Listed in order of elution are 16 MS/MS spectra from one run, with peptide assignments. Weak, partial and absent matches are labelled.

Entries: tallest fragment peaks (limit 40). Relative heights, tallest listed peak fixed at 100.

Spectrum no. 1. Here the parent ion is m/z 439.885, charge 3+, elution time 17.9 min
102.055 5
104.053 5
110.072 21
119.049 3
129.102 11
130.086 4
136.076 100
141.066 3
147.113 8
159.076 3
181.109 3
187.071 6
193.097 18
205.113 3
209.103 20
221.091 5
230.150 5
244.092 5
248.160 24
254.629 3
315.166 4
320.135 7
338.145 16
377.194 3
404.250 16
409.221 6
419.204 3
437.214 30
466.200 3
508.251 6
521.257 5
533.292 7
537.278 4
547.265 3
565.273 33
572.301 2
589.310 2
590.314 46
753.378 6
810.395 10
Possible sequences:
#1 HAEVAGYGEGVTK, 0.99
PTMs: none; Molecular formula: C57H88N16O20; Intensity explained: 94%; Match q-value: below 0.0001; Source protein: Leucine--tRNA ligase (leuS, A1B5Q5); Measured neutral mass: 1316.633 Da
Fragment ions:
- imm. E, 102.055
- imm. H, 110.072
- y_1-H2O, 129.102
- y_1-NH3, 130.086
- imm. Y, 136.076
- y_1, 147.113
- internal GE-CO, 159.076
- a_2, 181.109
- internal GE, 187.071
- internal GY-CO, 193.097
- b_2, 209.103
- internal GY, 221.091
- y_2-H2O, 230.150
- internal GEG, 244.092
- y_2, 248.160
- b_5 2+, 254.629
- b_3-H2O, 320.135
- b_3, 338.145
- y_7 2+, 377.194
- y_4, 404.250
- a_4, 409.221
- b_4-H2O, 419.204
- b_4, 437.214
- b_5, 508.251
- y_5, 533.292
- a_6, 537.278
- b_6-H2O, 547.265
- b_6, 565.273
- y_6-H2O, 572.301
- y_6, 590.314
- y_7, 753.378
- y_8, 810.395

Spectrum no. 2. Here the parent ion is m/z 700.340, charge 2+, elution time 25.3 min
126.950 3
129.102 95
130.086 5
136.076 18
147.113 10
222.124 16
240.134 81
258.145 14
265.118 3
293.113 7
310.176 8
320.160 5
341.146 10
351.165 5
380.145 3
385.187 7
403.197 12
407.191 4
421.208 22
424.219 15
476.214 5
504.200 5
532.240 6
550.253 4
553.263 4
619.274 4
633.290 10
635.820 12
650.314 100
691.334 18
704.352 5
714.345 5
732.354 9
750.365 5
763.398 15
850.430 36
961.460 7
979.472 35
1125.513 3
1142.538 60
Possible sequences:
#1 EKYESLPENYK, 0.99
PTMs: none; Molecular formula: C63H94N14O22; Intensity explained: 92%; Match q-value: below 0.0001; Source protein: TRAP dicarboxylate transporter-DctP subunit (Pden_1563, A1B2B9); Measured neutral mass: 1398.665 Da
Fragment ions:
- y_1-H2O, 129.102
- y_1-NH3, 130.086
- imm. Y, 136.076
- y_1, 147.113
- b_2-H2O, 240.134
- b_2, 258.145
- internal YE-CO, 265.118
- internal YE, 293.113
- y_2, 310.176
- internal PEN, 341.146
- internal YES, 380.145
- b_3-H2O, 403.197
- y_3-NH3, 407.191
- b_3, 421.208
- y_3, 424.219
- b_4-H2O, 532.240
- b_4, 550.253
- y_4, 553.263
- b_5-H2O, 619.274
- y_5-NH3, 633.290
- y_10 2+, 635.820
- y_5, 650.314
- precursor-H2O 2+, 691.334
- b_6-H2O, 732.354
- b_6, 750.365
- y_6, 763.398
- y_7, 850.430
- y_8-H2O, 961.460
- y_8, 979.472
- y_9-NH3, 1125.513
- y_9, 1142.538

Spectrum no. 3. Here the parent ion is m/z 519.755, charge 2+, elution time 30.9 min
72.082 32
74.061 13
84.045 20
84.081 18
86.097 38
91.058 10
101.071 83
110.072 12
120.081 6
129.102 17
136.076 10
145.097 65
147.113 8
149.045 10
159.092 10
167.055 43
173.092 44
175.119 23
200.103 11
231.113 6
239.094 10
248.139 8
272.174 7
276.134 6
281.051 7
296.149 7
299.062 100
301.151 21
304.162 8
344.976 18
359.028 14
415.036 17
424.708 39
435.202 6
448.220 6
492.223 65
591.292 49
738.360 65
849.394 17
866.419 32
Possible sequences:
#1 TAQFVGMER, 0.99
PTMs: none; Molecular formula: C44H71N13O14S; Intensity explained: 64%; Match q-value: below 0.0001; Source protein: Nif-specific regulatory protein (Pden_4127, A1B9J7); Measured neutral mass: 1037.495 Da
Fragment ions:
- imm. V, 72.082
- a_1, 74.061
- imm. E-H2O, 84.045
- imm. Q, 101.071
- imm. F, 120.081
- a_2, 145.097
- b_2, 173.092
- y_1, 175.119
- internal AQ, 200.103
- internal QF-CO, 248.139
- internal QF, 276.134
- y_5 2+, 296.149
- b_3, 301.151
- y_2, 304.162
- y_7-H2O 2+, 424.708
- y_3, 435.202
- b_4, 448.220
- y_4, 492.223
- y_5, 591.292
- y_6, 738.360
- y_7-NH3, 849.394
- y_7, 866.419

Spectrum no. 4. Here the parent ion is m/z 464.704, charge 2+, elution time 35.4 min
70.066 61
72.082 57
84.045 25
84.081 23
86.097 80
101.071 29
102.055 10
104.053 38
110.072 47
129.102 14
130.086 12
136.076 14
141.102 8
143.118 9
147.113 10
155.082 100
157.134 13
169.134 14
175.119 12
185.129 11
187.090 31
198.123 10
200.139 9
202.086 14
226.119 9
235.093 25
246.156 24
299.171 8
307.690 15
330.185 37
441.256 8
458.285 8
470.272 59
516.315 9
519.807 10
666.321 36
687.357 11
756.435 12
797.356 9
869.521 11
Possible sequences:
#1 MMGFTDAR, 0.99
PTMs: none; Molecular formula: C38H61N11O12S2; Intensity explained: 15%; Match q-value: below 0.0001; Source protein: Carbamoyl phosphate synthase large chain (carB, A1B380); Measured neutral mass: 927.393 Da
Fragment ions:
- imm. M, 104.053
- y_1, 175.119
- a_2, 235.093
- y_2, 246.156
- y_6, 666.321
- y_7, 797.356

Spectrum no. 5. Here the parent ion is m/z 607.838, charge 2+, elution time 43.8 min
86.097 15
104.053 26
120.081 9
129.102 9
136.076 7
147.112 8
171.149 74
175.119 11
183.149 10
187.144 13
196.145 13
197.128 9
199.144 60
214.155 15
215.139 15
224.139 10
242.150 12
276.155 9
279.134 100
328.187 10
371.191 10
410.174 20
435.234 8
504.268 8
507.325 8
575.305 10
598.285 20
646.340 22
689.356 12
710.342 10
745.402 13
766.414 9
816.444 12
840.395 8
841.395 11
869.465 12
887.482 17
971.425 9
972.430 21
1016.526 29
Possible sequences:
#1 VVEAAVAALDEK, 0.90
PTMs: none; Molecular formula: C53H91N13O19; Intensity explained: 47%; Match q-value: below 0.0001; Source protein: Sterol-binding domain protein (Pden_1830, A1B333); Measured neutral mass: 1213.661 Da
Fragment ions:
- imm. L/I, 86.097
- y_1-H2O, 129.102
- y_1, 147.112
- a_2, 171.149
- b_2, 199.144
- internal AAV, 242.150
- y_2, 276.155
- b_3, 328.187
- internal VEAA, 371.191
- y_4, 504.268
- y_5, 575.305
- y_6, 646.340
- y_7, 745.402
- y_8, 816.444
- y_9-H2O, 869.465
- y_9, 887.482
- y_10, 1016.526

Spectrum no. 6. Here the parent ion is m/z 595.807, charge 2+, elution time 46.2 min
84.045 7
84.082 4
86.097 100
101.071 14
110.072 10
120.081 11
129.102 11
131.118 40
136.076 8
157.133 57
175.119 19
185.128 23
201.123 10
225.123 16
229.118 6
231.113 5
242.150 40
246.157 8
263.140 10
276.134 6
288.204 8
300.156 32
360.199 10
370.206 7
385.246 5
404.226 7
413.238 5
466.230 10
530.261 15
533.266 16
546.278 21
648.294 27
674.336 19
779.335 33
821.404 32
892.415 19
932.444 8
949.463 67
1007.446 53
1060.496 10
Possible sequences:
#1 LQQFQWNAR, 0.99
PTMs: none; Molecular formula: C54H79N17O14; Intensity explained: 49%; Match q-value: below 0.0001; Source protein: Reverse transcriptase domain-containing protein (Pden_0447, A1AZ67); Measured neutral mass: 1189.599 Da
Fragment ions:
- imm. Q-NH3, 84.045
- imm. L/I, 86.097
- imm. Q, 101.071
- imm. F, 120.081
- y_1, 175.119
- b_2-NH3, 225.123
- b_2, 242.150
- y_2, 246.157
- internal QF, 276.134
- y_3, 360.199
- b_3, 370.206
- y_4, 546.278
- y_5, 674.336
- y_6, 821.404
- y_7-NH3, 932.444
- y_7, 949.463
- y_8-NH3, 1060.496
Another precursor seems to contribute: AIDLMDEAASR/2 at m/z 596.29, with b_2 185.128, b_3 300.156, y_4 404.226, b_4 413.238, y_5 533.266, y_6 648.294, y_7 779.335, y_8 892.415, y_9 1007.446

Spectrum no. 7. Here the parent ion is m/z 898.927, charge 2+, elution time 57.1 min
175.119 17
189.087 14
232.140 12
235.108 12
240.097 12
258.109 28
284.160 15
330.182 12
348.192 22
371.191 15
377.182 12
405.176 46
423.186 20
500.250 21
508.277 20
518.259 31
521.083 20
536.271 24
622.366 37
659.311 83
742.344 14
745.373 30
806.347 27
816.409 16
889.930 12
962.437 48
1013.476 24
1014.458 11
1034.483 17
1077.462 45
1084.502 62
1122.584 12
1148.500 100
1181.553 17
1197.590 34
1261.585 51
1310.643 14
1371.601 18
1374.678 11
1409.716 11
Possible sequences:
#1 STSFLIADGVM(ox)PSNEGR, 0.50
#2 STSFLLADGVM(ox)PSNEGR, 0.50
Mass alone cannot separate the I and L versions.
Measured neutral mass: 1795.839 Da
Fragment ions under the best match:
- y_1, 175.119
- b_2, 189.087
- y_2, 232.140
- internal SF, 235.108
- b_3-H2O, 258.109
- internal SFL-H2O, 330.182
- internal SFL, 348.192
- b_4-H2O, 405.176
- b_4, 423.186
- a_5, 508.277
- b_5-H2O, 518.259
- b_5, 536.271
- y_6, 659.311
- y_7-CH4SO, 742.344
- y_7, 806.347
- precursor-H2O 2+, 889.930
- y_9, 962.437
- y_10, 1077.462
- y_11-CH4SO, 1084.502
- y_11, 1148.500
- y_12-CH4SO, 1197.590
- y_12, 1261.585
- y_13, 1374.678

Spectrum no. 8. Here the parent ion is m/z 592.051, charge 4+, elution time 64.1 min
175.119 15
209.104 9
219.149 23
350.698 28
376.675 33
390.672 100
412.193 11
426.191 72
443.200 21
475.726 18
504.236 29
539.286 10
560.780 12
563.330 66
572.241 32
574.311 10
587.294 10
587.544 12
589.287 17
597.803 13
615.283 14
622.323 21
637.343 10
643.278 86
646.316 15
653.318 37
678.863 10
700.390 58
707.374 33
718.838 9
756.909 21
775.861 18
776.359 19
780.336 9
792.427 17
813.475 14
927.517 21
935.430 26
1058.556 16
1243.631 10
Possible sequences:
#1 RAWLHEQGVITAEEVAEDGVR, 0.60
Measured neutral mass: 2364.175 Da
Fragment ions:
- y_1, 175.119
- b_9 2+, 539.286
- precursor-H2O 4+, 587.544
- b_11-H2O 2+, 637.343
- y_6, 646.316

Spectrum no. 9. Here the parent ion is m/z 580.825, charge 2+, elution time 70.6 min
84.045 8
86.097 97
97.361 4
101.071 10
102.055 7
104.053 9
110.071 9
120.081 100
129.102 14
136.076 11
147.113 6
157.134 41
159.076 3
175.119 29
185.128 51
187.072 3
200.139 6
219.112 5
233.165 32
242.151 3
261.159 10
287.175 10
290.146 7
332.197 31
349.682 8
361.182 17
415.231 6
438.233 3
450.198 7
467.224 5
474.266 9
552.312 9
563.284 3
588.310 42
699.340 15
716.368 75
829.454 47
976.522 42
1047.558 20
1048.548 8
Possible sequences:
#1 LAFLQNLADR, 0.99
PTMs: none; Molecular formula: C52H85N15O15; Intensity explained: 86%; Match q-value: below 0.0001; Source protein: Malonyl-CoA decarboxylase (Pden_1720, A1B2S3); Measured neutral mass: 1159.635 Da
Fragment ions:
- imm. Q-NH3, 84.045
- imm. L/I, 86.097
- imm. Q, 101.071
- imm. F, 120.081
- a_2, 157.134
- internal AD-CO, 159.076
- y_1, 175.119
- b_2, 185.128
- internal AD, 187.072
- internal AF, 219.112
- internal FL-CO, 233.165
- internal LQ, 242.151
- internal FL, 261.159
- y_2, 290.146
- b_3, 332.197
- y_6-H2O 2+, 349.682
- y_3, 361.182
- y_7 2+, 415.231
- y_4, 474.266
- y_5, 588.310
- y_6-NH3, 699.340
- y_6, 716.368
- y_7, 829.454
- y_8, 976.522
- y_9, 1047.558

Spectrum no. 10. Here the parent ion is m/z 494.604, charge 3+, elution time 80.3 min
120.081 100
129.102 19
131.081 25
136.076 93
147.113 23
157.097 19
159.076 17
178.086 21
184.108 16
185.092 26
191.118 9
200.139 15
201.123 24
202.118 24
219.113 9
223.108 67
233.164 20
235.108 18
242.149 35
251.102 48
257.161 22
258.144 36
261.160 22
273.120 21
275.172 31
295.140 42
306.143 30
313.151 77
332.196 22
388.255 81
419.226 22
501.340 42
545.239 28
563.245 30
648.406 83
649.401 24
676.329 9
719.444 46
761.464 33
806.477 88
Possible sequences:
#1 YSPSQISAFILQK, 0.99
PTMs: none; Molecular formula: C69H108N16O20; Intensity explained: 88%; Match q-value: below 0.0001; Source protein: Chaperone protein DnaK (dnaK, A1B4E9); Measured neutral mass: 1480.790 Da
Fragment ions:
- imm. F, 120.081
- y_1-H2O, 129.102
- internal SA-CO, 131.081
- imm. Y, 136.076
- y_1, 147.113
- internal SP-CO, 157.097
- internal SA, 159.076
- internal SP, 185.092
- internal AF-CO, 191.118
- internal IS, 201.123
- internal AF, 219.113
- a_2, 223.108
- internal FI-CO, 233.164
- internal QI, 242.149
- b_2, 251.102
- y_2-H2O, 257.161
- y_2-NH3, 258.144
- internal FI, 261.160
- y_2, 275.172
- internal PSQ-H2O, 295.140
- internal SAF, 306.143
- internal PSQ, 313.151
- internal AFI, 332.196
- y_3, 388.255
- internal ISAF, 419.226
- y_4, 501.340
- b_5-H2O, 545.239
- b_5, 563.245
- y_5, 648.406
- b_6, 676.329
- y_6, 719.444
- y_7, 806.477

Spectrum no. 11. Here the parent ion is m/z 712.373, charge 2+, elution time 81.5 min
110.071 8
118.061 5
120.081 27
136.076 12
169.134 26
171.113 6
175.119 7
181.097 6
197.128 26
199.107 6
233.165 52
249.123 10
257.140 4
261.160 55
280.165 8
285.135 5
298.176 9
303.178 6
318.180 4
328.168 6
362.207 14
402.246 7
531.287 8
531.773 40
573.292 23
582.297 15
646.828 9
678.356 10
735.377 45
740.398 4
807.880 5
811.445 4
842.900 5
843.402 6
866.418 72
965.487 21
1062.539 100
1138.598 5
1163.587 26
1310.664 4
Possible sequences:
#1 IFTPVMGFEVAGR, 0.99
PTMs: none; Molecular formula: C66H102N16O17S; Intensity explained: 90%; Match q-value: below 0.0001; Source protein: Glycosyl transferase, family 25 (Pden_2757, A1B5P7); Measured neutral mass: 1422.731 Da
Fragment ions:
- imm. F, 120.081
- internal PV-CO, 169.134
- internal VA, 171.113
- y_1, 175.119
- internal TP-H2O, 181.097
- internal PV, 197.128
- internal TP, 199.107
- a_2, 233.165
- internal FT, 249.123
- b_2, 261.160
- internal TPV-H2O, 280.165
- internal TPV, 298.176
- y_3, 303.178
- internal PVM, 328.168
- b_3, 362.207
- y_4, 402.246
- y_5, 531.287
- y_10 2+, 531.773
- y_11-H2O 2+, 573.292
- y_11 2+, 582.297
- y_12-H2O 2+, 646.828
- y_6, 678.356
- y_7, 735.377
- y_8, 866.418
- y_9, 965.487
- y_10, 1062.539
- y_11, 1163.587
- y_12, 1310.664

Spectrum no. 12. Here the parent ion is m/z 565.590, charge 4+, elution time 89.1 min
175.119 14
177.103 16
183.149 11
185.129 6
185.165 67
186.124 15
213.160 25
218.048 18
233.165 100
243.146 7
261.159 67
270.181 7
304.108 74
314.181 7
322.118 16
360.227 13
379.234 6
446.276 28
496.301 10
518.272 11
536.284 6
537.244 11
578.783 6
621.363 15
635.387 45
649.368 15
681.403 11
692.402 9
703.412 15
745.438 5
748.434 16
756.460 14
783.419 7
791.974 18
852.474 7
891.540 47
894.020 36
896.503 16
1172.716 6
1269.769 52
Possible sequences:
#1 FLVIGFAGGKPPALPLNHALVK, 0.90
PTMs: none; Molecular formula: C110H175N27O24; Intensity explained: 68%; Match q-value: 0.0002; Source protein: Alcohol dehydrogenase, zinc-binding domain protein (Pden_1389, A1B1U6); Measured neutral mass: 2258.331 Da
Fragment ions:
- internal AL, 185.129
- internal LV-CO, 185.165
- internal GK, 186.124
- internal LV, 213.160
- a_2, 233.165
- b_2-H2O, 243.146
- b_2, 261.159
- internal VIG, 270.181
- internal AGGK, 314.181
- b_3, 360.227
- internal PPAL, 379.234
- y_8 2+, 446.276
- y_12 2+, 635.387
- y_6, 681.403
- b_7, 748.434
- y_15 2+, 756.460
- y_16 2+, 791.974
- y_8, 891.540
- y_18 2+, 894.020
- y_11, 1172.716
- y_12, 1269.769

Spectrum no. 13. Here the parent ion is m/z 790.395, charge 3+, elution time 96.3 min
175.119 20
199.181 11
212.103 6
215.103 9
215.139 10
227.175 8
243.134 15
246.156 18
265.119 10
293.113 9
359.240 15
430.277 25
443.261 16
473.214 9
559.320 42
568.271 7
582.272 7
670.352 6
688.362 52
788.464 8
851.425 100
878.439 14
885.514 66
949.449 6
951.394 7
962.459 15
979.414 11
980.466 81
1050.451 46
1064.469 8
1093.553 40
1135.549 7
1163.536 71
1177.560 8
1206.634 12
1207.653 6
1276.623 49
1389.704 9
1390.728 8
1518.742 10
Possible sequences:
#1 VDFYTSHEALLLEYEEALAR, 0.99
PTMs: none; Molecular formula: C108H161N25O35; Intensity explained: 81%; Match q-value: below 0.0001; Source protein: Phospho-2-dehydro-3-deoxyheptonate aldolase (Pden_3934, A1B906); Measured neutral mass: 2368.163 Da
Fragment ions:
- y_1, 175.119
- internal LL-CO, 199.181
- b_2, 215.103
- internal LE-CO, 215.139
- internal LL, 227.175
- internal LE, 243.134
- y_2, 246.156
- internal YT, 265.119
- internal EY, 293.113
- y_3, 359.240
- y_4, 430.277
- y_5, 559.320
- b_10 2+, 582.272
- y_6-H2O, 670.352
- y_6, 688.362
- y_7, 851.425
- y_8-H2O, 962.459
- b_8, 979.414
- y_8, 980.466
- b_9, 1050.451
- y_9, 1093.553
- y_19 2+, 1135.549
- b_10, 1163.536
- y_10, 1206.634
- b_11, 1276.623
- b_12, 1389.704
- b_13, 1518.742

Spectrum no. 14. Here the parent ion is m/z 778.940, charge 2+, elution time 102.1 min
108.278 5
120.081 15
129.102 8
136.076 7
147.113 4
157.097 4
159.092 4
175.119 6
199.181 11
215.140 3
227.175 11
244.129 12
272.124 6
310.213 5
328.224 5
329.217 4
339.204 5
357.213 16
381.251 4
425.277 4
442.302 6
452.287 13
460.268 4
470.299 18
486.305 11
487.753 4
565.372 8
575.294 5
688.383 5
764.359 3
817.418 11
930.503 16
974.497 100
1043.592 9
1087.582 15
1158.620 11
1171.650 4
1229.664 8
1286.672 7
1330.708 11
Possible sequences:
#1 LLTAAIPIMEELSR, 0.99
PTMs: none; Molecular formula: C69H121N17O21S; Intensity explained: 67%; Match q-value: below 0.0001; Source protein: Regulatory protein, IclR (Pden_0188, A1AYG0); Measured neutral mass: 1555.865 Da
Fragment ions:
- y_1, 175.119
- a_2, 199.181
- internal LT, 215.140
- b_2, 227.175
- internal TAA, 244.129
- b_3-H2O, 310.213
- b_3, 328.224
- internal LTAA, 357.213
- b_4-H2O, 381.251
- a_5, 442.302
- b_5-H2O, 452.287
- b_5, 470.299
- y_8 2+, 487.753
- b_6-H2O, 565.372
- y_6, 764.359
- y_8, 974.497
- y_9, 1087.582
- y_10, 1158.620
- y_11, 1229.664
- y_12, 1330.708
Another precursor seems to contribute: GTLDQLIELDWVR/2 at m/z 779.41, with y_3 460.268, y_4 575.294, y_5 688.383, y_6 817.418, y_7 930.503, y_8 1043.592, y_9 1171.650, y_10 1286.672

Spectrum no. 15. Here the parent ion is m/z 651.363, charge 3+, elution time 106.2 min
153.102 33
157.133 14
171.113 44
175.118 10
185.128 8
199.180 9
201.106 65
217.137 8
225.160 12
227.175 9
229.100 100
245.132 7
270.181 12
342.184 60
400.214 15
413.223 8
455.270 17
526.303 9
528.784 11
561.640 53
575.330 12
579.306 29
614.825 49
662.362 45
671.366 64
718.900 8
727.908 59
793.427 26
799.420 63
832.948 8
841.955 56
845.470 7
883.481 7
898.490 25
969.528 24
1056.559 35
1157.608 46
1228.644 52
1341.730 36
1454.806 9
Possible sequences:
#1 IGVPMILATSAVHSWLTR, 0.99
PTMs: none; Molecular formula: C89H146N24O23S; Intensity explained: 97%; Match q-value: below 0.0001; Source protein: Glutamate synthase [NADPH] large chain (Pden_0488, A1AZA6); Measured neutral mass: 1951.067 Da
Fragment ions:
- b_2-H2O, 153.102
- internal LA-CO, 157.133
- b_2, 171.113
- y_1, 175.118
- internal LA, 185.128
- internal IL-CO, 199.180
- internal PM-CO, 201.106
- internal MI-CO, 217.137
- internal IL, 227.175
- internal PM, 229.100
- internal MI, 245.132
- b_3, 270.181
- internal PMI, 342.184
- y_6 2+, 400.214
- internal PMIL, 455.270
- internal PMILA, 526.303
- y_9 2+, 528.784
- y_15 3+, 561.640
- y_4, 575.330
- y_10 2+, 579.306
- y_11 2+, 614.825
- y_5, 662.362
- y_12 2+, 671.366
- y_13-H2O 2+, 718.900
- y_13 2+, 727.908
- y_14 2+, 793.427
- y_6, 799.420
- y_15-H2O 2+, 832.948
- y_15 2+, 841.955
- y_7, 898.490
- y_8, 969.528
- y_9, 1056.559
- y_10, 1157.608
- y_11, 1228.644
- y_12, 1341.730
- y_13, 1454.806

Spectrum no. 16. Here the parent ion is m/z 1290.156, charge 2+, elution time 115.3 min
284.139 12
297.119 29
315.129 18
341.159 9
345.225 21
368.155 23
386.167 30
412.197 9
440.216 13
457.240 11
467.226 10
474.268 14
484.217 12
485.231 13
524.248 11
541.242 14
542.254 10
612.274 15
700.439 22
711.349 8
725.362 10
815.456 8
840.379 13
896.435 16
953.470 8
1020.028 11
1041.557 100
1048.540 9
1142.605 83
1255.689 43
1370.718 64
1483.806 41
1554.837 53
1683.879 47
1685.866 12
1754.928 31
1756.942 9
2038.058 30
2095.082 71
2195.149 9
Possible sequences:
#1 EGQAVGPWAEALDITPEDLLEGLR, 0.99
PTMs: none; Molecular formula: C114H179N29O39; Intensity explained: 87%; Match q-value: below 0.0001; Source protein: 2-oxoisovalerate dehydrogenase subunit alpha (Pden_4757, A1BBC4); Measured neutral mass: 2578.297 Da
Fragment ions:
- internal PW, 284.139
- b_3-H2O, 297.119
- b_3, 315.129
- internal GPW, 341.159
- y_3, 345.225
- b_4-H2O, 368.155
- b_4, 386.167
- internal GPWA, 412.197
- y_4-NH3, 457.240
- b_5-H2O, 467.226
- y_4, 474.268
- internal PWAE, 484.217
- b_5, 485.231
- b_6-H2O, 524.248
- b_6, 542.254
- y_6, 700.439
- y_7, 815.456
- b_9, 896.435
- y_9, 1041.557
- y_10, 1142.605
- y_11, 1255.689
- y_12, 1370.718
- y_13, 1483.806
- y_14, 1554.837
- y_15, 1683.879
- y_16, 1754.928
- y_18, 2038.058
- y_19, 2095.082

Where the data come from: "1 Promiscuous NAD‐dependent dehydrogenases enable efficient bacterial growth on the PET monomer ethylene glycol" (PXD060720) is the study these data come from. The sample comes from Paracoccus denitrificans SD1. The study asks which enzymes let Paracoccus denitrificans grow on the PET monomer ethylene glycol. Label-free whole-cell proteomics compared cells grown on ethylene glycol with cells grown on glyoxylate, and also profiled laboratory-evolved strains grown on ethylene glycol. Experimental condition: material: cells. Cleaved with trypsin. The measurements used Orbitrap Exploris 480 as the mass spectrometer and HCD for fragmentation.